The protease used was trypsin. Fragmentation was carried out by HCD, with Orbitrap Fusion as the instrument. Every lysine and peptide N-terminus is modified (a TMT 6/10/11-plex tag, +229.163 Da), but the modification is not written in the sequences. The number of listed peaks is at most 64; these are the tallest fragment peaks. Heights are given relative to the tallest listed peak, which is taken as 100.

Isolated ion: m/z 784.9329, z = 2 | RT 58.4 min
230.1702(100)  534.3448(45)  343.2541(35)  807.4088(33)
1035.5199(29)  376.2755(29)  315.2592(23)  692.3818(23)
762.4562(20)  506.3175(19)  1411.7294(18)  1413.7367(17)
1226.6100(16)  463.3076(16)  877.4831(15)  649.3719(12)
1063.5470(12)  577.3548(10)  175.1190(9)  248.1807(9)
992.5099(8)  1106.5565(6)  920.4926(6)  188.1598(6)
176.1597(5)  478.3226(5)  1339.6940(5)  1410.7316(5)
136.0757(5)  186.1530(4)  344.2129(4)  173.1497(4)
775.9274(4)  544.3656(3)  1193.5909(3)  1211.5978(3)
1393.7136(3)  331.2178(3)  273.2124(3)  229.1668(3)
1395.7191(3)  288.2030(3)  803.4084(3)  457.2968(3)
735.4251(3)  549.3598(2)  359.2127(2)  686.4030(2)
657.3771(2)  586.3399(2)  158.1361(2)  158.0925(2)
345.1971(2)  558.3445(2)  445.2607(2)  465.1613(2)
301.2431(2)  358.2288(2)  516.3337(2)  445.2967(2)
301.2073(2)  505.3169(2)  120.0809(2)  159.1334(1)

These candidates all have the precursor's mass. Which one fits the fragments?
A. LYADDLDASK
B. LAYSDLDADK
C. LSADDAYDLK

Select A (LYADDLDASK). Matched fragment ions of the b and y series: 18 for A, 6 for B and 4 for C.

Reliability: high
Identified fragments: 376.28 y1, 463.31 y2, 534.34 y3, 649.37 y4, 762.46 y5, 877.48 y6, 992.51 y7, 1063.55 y8, 1226.61 y9, 343.25 b1, 506.32 b2, 577.35 b3, 692.38 b4, 807.41 b5, 920.49 b6, 1035.52 b7, 1106.56 b8, 1193.59 b9, 445.30 y2-H2O, 516.33 y3-H2O, 315.26 a1, 478.32 a2, 549.36 a3, 775.93 p-H2O++, 465.16 YADD internal, 136.08 immonium Y, 230.17 whole tag